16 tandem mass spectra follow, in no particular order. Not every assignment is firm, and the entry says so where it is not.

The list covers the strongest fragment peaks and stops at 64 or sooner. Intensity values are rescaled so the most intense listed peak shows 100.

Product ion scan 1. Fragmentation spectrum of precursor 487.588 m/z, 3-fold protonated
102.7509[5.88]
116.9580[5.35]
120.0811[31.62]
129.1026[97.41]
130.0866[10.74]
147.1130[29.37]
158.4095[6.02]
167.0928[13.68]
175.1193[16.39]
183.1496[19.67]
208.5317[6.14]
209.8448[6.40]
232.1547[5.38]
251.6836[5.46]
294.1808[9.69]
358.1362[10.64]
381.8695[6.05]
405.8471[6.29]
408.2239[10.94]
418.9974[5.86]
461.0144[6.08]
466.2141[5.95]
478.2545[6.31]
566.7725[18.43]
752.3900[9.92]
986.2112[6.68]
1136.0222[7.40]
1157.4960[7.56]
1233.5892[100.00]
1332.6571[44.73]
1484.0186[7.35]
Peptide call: KVTGE[Carbamidomethyl]HSGTVNFK
Probability: 35%
Next best: KVTGEH[Carbamidomethyl]SGTVNFK 35%
Measured neutral mass: 1459.742 Da
Annotated peaks, taking the likeliest candidate:
y11 1233.59
y1-H2O 129.10
y12 1332.66
immonium F 120.08
y1 147.11
y10++ 566.77
y3 408.22
y1-NH3 130.09
y7 752.39
y2 294.18

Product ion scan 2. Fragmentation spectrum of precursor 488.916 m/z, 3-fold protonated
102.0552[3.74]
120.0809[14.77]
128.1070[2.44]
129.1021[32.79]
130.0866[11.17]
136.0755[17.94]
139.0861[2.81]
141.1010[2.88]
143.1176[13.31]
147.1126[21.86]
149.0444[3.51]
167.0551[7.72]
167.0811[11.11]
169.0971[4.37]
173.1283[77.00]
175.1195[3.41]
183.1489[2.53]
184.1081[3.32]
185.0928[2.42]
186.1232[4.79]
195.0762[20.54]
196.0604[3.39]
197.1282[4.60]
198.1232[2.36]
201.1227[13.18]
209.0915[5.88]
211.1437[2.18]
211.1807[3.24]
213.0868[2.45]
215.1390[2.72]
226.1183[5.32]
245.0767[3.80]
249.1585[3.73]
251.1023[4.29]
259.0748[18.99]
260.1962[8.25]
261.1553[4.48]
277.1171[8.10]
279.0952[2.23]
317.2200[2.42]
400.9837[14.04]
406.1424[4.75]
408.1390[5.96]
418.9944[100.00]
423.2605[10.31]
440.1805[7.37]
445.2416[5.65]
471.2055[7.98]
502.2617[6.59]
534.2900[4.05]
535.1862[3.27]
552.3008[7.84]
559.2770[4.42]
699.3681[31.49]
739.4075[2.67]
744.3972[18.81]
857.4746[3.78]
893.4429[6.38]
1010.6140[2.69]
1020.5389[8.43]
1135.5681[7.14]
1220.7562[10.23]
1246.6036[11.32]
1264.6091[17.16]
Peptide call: SLEDYIK[Carbamidomethyl]NPSNK
Probability: 75%
Measured neutral mass: 1463.726 Da
Annotated peaks:
a2 173.13
y1-H2O 129.10
y1 147.11
y6 744.40
immonium Y 136.08
y10 1264.61
b2 201.12
y10-H2O 1246.60
y1-NH3 130.09
y8 1020.54
y9 1135.57
y8-NH3++ 502.26
internal EDY 408.14
y4 445.24
y2 261.16
y5 559.28
y7 857.47
immonium E 102.06

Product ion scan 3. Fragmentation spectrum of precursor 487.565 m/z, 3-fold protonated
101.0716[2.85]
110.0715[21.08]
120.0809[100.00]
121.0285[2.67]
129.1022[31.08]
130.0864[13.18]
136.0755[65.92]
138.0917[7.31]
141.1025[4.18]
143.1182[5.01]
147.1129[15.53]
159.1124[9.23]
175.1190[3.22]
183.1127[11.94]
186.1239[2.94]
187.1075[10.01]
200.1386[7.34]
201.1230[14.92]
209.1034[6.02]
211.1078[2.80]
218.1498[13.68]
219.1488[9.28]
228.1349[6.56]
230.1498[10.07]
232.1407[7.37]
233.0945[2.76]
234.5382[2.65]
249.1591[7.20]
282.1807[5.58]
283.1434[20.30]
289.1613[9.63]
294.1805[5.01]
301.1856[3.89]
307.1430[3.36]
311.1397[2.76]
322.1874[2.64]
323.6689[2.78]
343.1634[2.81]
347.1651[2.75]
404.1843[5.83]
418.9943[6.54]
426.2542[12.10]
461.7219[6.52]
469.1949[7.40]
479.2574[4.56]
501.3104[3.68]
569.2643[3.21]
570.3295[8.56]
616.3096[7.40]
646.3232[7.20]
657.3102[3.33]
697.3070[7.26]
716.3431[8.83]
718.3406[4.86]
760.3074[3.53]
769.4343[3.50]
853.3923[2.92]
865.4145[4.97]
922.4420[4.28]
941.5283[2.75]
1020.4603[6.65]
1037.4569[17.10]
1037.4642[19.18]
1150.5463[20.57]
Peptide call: FYIDFENKD[Carbamidomethyl]GR
Probability: 60%
Next best: FYIDFENK[Carbamidomethyl]DGR 10%
Measured neutral mass: 1459.673 Da
Annotated peaks, taking the likeliest candidate:
immonium F 120.08
immonium Y 136.08
y9 1150.55
a2 283.14
y8 1037.46
y2 232.14
y5 646.32
y7++ 461.72
y3 404.18
y7 922.44
y10++ 657.31
y1 175.12
y5++ 323.67
b2 311.14

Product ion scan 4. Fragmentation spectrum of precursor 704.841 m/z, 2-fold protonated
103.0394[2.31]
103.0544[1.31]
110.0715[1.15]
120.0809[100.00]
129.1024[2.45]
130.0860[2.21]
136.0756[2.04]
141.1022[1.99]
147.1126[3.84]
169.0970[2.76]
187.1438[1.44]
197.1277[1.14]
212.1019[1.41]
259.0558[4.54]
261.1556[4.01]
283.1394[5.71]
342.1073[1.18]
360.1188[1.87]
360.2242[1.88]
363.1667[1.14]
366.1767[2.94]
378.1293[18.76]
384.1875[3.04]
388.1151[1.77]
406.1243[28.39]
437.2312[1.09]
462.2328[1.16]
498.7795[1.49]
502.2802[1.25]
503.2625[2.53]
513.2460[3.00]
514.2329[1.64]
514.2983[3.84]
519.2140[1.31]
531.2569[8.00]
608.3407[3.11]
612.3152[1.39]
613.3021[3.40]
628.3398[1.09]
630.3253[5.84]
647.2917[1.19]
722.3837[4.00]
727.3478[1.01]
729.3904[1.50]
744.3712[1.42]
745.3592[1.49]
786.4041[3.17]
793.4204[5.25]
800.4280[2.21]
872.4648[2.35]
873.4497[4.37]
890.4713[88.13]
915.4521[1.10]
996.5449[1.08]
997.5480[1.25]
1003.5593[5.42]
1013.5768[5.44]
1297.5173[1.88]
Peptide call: [Formyl]-DDFLPANTFVNK
Probability: 80%
Measured neutral mass: 1407.667 Da
Annotated peaks:
immonium F 120.08
y8 890.47
b3 406.12
a3 378.13
internal PANTF 531.26
internal PANTFV 630.33
internal PAN 283.14
y9 1003.56
y7 793.42
b2 259.06
y8-NH3 873.45
y2 261.16
y6 722.38
y1 147.11
y5 608.34
internal PANT 384.19
internal PA 169.10
y1-H2O 129.10
y8-H2O 872.46
y1-NH3 130.09
internal PA-CO 141.10
y3 360.22
b3-H2O 388.12
b4 519.21
y9++ 502.28
internal NTFV 462.23
internal NTF 363.17
y8-NH3++ 437.23

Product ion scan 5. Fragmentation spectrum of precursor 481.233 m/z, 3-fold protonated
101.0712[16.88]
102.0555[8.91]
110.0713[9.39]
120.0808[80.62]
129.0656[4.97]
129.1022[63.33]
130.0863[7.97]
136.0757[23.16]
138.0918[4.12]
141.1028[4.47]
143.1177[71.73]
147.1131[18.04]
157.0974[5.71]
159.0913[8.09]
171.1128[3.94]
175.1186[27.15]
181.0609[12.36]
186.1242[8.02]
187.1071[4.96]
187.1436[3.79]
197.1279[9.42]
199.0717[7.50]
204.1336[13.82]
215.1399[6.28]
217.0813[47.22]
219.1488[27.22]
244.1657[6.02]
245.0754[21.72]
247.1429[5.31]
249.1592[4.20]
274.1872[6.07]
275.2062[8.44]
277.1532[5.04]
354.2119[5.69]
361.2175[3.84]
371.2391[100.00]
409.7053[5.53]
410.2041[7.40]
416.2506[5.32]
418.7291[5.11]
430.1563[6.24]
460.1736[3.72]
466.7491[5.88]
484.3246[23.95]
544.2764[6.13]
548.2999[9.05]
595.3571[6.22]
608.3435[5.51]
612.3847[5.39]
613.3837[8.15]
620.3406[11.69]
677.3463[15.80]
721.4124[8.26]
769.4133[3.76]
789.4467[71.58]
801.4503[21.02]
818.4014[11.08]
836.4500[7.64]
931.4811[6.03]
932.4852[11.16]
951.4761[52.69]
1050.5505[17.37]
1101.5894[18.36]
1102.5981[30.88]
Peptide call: DEFVDDLKFE[Carbamidomethyl]K
Probability: 60%
Next best: DEFVDDLK[Carbamidomethyl]FEK 15%
Measured neutral mass: 1440.677 Da
Annotated peaks, taking the likeliest candidate:
immonium F 120.08
y1-H2O 129.10
y7 951.48
a2 217.08
b2 245.08
y1 147.11
y8 1050.55
immonium E 102.06
y5 721.41
y1-NH3 130.09
y6 836.45
y4 608.34
y6++ 418.73
y5++ 361.22

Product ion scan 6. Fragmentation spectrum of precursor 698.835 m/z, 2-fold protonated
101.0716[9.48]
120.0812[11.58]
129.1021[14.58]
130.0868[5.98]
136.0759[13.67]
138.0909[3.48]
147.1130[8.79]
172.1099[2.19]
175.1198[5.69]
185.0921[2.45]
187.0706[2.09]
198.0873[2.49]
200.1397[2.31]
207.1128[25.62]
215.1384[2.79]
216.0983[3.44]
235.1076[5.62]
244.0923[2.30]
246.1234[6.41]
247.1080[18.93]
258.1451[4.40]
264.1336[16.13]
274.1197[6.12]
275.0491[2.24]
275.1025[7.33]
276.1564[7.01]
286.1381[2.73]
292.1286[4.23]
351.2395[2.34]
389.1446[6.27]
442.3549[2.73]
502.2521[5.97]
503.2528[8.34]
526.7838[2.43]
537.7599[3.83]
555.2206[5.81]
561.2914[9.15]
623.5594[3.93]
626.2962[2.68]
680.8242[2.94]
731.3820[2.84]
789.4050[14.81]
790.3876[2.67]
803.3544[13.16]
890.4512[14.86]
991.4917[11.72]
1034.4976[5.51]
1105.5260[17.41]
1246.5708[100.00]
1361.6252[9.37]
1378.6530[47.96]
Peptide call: QYNTTVED[Carbamidomethyl]LEK
Probability: 70%
Measured neutral mass: 1395.655 Da
Annotated peaks:
y9 1105.53
a2 264.13
y7 890.45
y6 789.41
y1-H2O 129.10
immonium Y 136.08
y8 991.49
a1 101.07
y4 561.29
y1 147.11
b2-NH3 275.10
y2 276.16
b3-NH3 389.14
b2-H2O 274.12
y1-NH3 130.09
y2-H2O 258.15
b2 292.13
y10-NH3++ 626.30

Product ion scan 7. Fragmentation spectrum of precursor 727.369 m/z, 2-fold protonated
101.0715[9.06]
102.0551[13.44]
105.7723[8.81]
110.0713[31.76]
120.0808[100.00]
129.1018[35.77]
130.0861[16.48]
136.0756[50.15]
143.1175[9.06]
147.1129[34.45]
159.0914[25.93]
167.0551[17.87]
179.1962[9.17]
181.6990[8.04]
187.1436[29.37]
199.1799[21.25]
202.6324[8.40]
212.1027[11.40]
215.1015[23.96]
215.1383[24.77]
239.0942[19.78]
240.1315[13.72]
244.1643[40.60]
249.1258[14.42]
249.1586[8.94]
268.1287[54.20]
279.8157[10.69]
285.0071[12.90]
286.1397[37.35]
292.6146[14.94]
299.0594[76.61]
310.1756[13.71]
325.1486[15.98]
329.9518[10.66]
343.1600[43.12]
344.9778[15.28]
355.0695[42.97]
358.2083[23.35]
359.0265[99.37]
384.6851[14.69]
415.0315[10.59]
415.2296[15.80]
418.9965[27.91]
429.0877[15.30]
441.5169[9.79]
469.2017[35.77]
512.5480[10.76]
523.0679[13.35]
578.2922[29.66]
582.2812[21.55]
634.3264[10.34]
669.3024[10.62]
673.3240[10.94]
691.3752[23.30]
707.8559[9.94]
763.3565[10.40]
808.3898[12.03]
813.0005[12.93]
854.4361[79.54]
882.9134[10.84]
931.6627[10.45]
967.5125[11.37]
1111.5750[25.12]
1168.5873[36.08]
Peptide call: [Formyl]-VSAGGSIYIYGNPK
Probability: 80%
Next best: VS[Formyl]AGGSIYIYGNPK 5%
Measured neutral mass: 1452.723 Da
Annotated peaks, taking the likeliest candidate:
y7 854.44
b3-H2O 268.13
immonium Y 136.08
b4 343.16
y2 244.16
b3 286.14
y11 1168.59
y1-H2O 129.10
b6-H2O 469.20
y1 147.11
y5 578.29
y10 1111.58
b2 215.10
y3 358.21
y6 691.38
b7-H2O 582.28
y1-NH3 130.09
b4-H2O 325.15
y4 415.23
internal NP 212.10
y8 967.51
b8 763.36

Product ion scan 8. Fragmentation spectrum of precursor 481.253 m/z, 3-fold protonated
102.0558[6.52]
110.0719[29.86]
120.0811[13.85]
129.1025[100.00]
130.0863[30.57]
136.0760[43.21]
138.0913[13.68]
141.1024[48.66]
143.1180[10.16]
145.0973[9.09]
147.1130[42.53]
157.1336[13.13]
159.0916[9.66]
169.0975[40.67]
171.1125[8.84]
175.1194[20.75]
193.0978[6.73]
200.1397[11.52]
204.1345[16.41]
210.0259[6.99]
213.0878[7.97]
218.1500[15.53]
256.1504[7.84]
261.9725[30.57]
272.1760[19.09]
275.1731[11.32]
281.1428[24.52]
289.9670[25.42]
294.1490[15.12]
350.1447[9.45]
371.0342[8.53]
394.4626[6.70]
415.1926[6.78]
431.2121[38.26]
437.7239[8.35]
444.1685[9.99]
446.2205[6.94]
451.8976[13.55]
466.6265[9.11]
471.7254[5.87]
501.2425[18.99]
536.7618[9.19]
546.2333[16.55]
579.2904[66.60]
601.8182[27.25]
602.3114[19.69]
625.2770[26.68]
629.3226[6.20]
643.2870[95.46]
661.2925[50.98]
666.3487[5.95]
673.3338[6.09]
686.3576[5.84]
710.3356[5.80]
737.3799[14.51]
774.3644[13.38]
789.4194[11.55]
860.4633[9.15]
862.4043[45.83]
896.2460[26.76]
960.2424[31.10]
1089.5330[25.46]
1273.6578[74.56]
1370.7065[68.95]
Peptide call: APALTNHAE[Carbamidomethyl]YVAK
Probability: 70%
Measured neutral mass: 1440.737 Da
Annotated peaks:
y1-H2O 129.10
y11 1273.66
y12 1370.71
a2 141.10
immonium Y 136.08
y1 147.11
b2 169.10
y1-NH3 130.09
immonium H 110.07
y10++ 601.82
y9 1089.53
y2 218.15
y6 737.38
y2-H2O 200.14
y9-NH3++ 536.76
y7++ 437.72
y5 666.35

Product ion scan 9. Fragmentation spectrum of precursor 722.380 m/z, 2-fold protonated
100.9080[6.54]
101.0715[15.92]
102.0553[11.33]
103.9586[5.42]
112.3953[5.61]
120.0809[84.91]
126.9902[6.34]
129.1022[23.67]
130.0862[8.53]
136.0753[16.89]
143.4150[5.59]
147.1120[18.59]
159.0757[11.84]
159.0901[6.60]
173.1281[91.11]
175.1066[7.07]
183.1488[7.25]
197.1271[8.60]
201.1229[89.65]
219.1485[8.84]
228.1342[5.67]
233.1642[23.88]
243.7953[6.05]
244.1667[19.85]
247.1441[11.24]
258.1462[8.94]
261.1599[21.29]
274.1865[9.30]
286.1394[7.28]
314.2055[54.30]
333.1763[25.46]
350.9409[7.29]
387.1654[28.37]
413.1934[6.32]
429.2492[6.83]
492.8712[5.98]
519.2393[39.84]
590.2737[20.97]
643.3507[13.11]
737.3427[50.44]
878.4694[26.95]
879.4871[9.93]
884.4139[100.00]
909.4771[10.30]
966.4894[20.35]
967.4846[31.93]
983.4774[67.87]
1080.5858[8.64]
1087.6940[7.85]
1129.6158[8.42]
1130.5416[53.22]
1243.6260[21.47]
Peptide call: SILFVFFAGEE[Carbamidomethyl]K
Probability: 60%
Next best: SILFVFFAGE[Carbamidomethyl]EK 10%
Measured neutral mass: 1442.745 Da
Annotated peaks, taking the likeliest candidate:
y7 884.41
a2 173.13
b2 201.12
immonium F 120.08
y8 983.48
b3 314.21
y9 1130.54
y6 737.34
y4 519.24
y2 333.18
internal LF-CO 233.16
y1-H2O 129.10
y10 1243.63
internal LF 261.16
y5 590.27
y1 147.11
immonium E 102.06
internal FV 247.14
internal FV-CO 219.15
y1-NH3 130.09

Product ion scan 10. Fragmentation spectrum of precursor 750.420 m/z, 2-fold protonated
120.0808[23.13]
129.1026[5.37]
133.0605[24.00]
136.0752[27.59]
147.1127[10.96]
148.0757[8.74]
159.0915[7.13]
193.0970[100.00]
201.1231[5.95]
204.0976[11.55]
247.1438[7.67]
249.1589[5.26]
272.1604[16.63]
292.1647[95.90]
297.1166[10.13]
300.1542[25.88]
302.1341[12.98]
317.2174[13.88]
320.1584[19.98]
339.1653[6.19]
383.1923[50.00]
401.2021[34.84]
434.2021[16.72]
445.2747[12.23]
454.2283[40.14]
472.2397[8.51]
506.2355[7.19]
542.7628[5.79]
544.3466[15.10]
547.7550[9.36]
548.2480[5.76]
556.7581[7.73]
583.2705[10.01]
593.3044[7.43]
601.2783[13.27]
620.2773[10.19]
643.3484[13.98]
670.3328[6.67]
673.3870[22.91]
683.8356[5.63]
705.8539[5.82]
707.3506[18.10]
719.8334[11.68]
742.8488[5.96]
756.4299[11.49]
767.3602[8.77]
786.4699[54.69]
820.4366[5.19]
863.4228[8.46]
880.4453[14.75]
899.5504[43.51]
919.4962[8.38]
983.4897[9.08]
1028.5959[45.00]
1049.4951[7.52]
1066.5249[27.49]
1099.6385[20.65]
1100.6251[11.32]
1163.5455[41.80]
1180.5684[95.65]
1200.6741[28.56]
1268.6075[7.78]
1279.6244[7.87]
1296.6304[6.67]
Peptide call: [Formyl]-TGLTAEIIEVQGIK
Probability: 80%
Next best: T[Formyl]GLTAEIIEVQGIK 5%
Measured neutral mass: 1498.825 Da
Annotated peaks, taking the likeliest candidate:
y7 786.47
b4-H2O 383.19
y9 1028.60
y8 899.55
b5-H2O 454.23
b4 401.20
y11 1200.67
b3 300.15
y6 673.39
y10 1099.64
a3 272.16
y5 544.35
y3 317.22
b6 601.28
internal TAE 302.13
y4 445.27
y1 147.11
b6-H2O 583.27
b5 472.24
y1-H2O 129.10

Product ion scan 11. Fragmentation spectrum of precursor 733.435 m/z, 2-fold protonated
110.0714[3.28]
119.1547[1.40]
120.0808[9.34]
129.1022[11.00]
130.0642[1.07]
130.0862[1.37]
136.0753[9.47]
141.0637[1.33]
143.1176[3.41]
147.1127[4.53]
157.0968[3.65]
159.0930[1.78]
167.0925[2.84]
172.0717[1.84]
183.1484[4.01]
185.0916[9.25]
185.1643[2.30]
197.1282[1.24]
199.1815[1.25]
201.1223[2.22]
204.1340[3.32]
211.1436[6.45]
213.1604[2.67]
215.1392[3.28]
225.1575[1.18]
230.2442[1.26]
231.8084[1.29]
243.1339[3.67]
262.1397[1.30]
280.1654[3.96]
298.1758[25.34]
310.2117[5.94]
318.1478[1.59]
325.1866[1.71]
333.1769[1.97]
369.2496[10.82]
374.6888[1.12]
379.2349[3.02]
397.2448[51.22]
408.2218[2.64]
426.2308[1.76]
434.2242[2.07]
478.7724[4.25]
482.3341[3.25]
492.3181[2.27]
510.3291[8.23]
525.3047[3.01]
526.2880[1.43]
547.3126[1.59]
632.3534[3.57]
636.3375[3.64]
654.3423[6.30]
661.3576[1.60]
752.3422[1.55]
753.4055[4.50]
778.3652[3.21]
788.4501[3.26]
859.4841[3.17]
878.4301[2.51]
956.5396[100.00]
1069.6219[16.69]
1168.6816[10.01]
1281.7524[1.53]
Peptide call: SPIVIPAGVTVE[Carbamidomethyl]VK
Probability: 70%
Measured neutral mass: 1464.855 Da
Annotated peaks:
y9 956.54
b4 397.24
b3 298.18
y10 1069.62
y1-H2O 129.10
a4 369.25
y11 1168.68
b2 185.09
b5 510.33
internal PI 211.14
internal PIV 310.21
y1 147.11
y9++ 478.77
internal PI-CO 183.15
b3-H2O 280.17
a2 157.10
y5 632.35
y7 788.45
a5 482.33
y8 859.48
b4-H2O 379.23
internal PAGVTV 525.30
internal IV 213.16
internal IV-CO 185.16
b5-H2O 492.32
internal VT 201.12
internal PAGVT 426.23
internal PAGV 325.19
y1-NH3 130.09

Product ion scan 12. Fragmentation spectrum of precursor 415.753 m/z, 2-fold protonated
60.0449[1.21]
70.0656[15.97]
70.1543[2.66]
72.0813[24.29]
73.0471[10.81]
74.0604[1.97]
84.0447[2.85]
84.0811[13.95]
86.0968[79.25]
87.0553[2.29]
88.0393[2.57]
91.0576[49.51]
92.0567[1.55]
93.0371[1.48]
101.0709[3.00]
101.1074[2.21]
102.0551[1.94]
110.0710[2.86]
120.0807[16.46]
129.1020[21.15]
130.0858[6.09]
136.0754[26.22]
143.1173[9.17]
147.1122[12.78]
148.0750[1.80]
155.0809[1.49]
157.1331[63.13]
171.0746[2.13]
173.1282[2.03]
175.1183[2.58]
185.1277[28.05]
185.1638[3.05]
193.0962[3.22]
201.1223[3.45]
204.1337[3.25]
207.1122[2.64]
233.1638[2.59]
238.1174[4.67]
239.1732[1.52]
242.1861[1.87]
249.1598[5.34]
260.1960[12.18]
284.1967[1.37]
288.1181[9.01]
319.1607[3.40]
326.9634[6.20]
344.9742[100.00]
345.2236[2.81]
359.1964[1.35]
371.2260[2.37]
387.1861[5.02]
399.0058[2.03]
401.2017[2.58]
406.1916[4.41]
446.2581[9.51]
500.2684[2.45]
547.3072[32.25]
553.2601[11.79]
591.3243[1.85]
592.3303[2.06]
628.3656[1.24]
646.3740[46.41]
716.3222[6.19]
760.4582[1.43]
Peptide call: ALVTGEIK
Probability: 80%
Measured neutral mass: 829.491 Da
Annotated peaks:
immonium L/I 86.10
a2 157.13
y6 646.37
y5 547.31
b2 185.13
immonium V 72.08
y1-H2O 129.10
immonium K-NH3 84.08
y1 147.11
y2 260.20
y4 446.26
internal TGE 288.12
y1-NH3 130.09
internal VTGE 387.19
internal VT 201.12
immonium E-H2O 84.04
internal TGEI 401.20
y3-H2O 371.23
immonium K 101.11
internal VT-CO 173.13
immonium T 74.06
immonium E 102.06
y2-H2O 242.19
b3 284.20
y6-H2O 628.37

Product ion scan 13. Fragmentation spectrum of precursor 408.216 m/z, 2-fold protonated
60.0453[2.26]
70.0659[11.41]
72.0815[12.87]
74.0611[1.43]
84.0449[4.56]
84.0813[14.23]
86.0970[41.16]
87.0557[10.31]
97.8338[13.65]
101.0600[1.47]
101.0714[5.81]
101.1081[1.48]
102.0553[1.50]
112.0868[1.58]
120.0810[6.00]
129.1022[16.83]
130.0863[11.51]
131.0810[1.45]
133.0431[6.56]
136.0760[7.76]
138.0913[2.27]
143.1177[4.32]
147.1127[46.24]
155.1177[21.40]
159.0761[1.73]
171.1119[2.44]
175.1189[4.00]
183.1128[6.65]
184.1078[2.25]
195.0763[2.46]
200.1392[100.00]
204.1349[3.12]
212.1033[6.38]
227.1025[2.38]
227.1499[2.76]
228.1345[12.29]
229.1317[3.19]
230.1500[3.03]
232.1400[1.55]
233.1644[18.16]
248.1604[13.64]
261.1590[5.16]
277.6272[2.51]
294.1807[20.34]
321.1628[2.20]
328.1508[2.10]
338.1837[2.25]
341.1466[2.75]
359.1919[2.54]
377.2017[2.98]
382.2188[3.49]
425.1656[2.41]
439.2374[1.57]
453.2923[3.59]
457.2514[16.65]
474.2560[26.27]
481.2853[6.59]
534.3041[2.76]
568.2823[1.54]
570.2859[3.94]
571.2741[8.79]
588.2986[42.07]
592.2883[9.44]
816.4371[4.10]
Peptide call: [Carbamidomethyl]-GINPETK
Probability: 65%
Measured neutral mass: 814.417 Da
Annotated peaks:
a2 200.14
y1 147.11
y5 588.30
immonium L/I 86.10
y4 474.26
y1-H2O 129.10
immonium K-NH3 84.08
y2 248.16
b2 228.13
y1-NH3 130.09
immonium P 70.07
a1 87.06
y5-NH3 571.27
internal NP 212.10
immonium E-H2O 84.04
y5-H2O 570.29
y2-H2O 230.15
y3 377.20
internal NPE 341.15
y3-H2O 359.19
internal PE 227.10
internal NP-CO 184.11
internal PET 328.15
immonium E 102.06
immonium K 101.11
immonium T 74.06

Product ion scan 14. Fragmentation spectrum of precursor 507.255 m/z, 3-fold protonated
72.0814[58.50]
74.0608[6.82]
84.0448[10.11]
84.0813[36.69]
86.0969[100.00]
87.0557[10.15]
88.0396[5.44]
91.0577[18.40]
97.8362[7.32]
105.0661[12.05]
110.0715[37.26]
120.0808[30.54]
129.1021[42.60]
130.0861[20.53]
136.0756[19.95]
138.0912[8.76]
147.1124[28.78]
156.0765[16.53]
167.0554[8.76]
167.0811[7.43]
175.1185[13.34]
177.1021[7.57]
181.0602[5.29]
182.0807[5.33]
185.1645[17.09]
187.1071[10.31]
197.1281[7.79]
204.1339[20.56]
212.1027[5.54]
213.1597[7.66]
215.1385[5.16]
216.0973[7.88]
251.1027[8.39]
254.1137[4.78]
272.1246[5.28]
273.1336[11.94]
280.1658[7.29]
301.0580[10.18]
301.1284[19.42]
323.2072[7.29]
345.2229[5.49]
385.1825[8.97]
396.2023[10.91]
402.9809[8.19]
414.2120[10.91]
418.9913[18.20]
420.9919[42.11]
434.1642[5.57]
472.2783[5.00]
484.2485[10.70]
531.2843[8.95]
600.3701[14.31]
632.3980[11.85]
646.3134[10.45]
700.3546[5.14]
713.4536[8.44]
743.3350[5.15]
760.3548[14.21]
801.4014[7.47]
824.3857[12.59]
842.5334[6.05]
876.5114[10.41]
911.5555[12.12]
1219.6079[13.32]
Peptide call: unassigned
Measured neutral mass: 1518.743 Da

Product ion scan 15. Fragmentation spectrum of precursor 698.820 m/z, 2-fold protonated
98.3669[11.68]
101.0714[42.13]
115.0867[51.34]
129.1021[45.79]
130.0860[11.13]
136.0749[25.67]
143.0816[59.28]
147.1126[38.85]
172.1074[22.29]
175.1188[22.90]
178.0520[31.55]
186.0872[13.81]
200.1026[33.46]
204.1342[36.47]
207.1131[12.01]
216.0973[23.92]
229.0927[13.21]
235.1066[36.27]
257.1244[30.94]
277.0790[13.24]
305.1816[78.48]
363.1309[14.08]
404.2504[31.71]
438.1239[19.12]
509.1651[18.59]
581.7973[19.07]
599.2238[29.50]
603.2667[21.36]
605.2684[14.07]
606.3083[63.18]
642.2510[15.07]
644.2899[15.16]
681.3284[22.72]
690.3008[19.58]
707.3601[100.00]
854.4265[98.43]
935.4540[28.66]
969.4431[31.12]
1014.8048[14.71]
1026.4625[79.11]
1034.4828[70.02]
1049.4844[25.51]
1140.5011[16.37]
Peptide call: unidentified
Measured neutral mass: 1395.625 Da

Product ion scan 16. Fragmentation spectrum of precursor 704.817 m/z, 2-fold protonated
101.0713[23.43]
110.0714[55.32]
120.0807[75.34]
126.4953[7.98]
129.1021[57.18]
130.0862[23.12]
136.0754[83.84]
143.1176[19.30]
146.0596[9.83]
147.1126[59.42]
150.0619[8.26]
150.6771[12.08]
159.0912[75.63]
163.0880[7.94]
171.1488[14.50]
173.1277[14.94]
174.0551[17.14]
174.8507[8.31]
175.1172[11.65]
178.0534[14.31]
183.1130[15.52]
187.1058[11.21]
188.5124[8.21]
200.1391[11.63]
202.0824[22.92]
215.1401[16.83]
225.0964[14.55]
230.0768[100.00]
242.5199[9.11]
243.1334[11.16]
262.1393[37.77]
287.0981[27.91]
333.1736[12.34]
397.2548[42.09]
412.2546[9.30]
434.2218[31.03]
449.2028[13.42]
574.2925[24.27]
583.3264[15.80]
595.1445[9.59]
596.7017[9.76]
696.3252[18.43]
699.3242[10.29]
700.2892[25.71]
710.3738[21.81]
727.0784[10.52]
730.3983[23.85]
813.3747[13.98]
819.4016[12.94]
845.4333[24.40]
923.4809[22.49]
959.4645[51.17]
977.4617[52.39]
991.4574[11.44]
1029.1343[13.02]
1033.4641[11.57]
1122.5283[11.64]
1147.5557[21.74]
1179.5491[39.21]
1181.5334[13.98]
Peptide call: NDGYNDFWHIK
Probability: 99%
Backbone bonds with an ion: 8 of 10; Measured neutral mass: 1407.619 Da; Order not fixed by the main ion series: N1-D2, H9-I10
Annotated peaks:
b2 230.08
immonium Y 136.08
immonium W 159.09
immonium F 120.08
y1 147.11
y1-H2O 129.10
immonium H 110.07
y7 959.46
y3 397.25
y9 1179.55
b3 287.10
y6 845.43
y5 730.40
y1-NH3 130.09
a2 202.08
y4 583.33
y8 1122.53

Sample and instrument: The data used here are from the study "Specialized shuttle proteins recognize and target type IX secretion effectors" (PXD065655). Sample source (organism): Flavobacterium johnsoniae. The sample was digested using trypsin. Analysis was carried out on Q Exactive Plus. Fragments with a clear isotope pattern were recalculated as singly charged ions.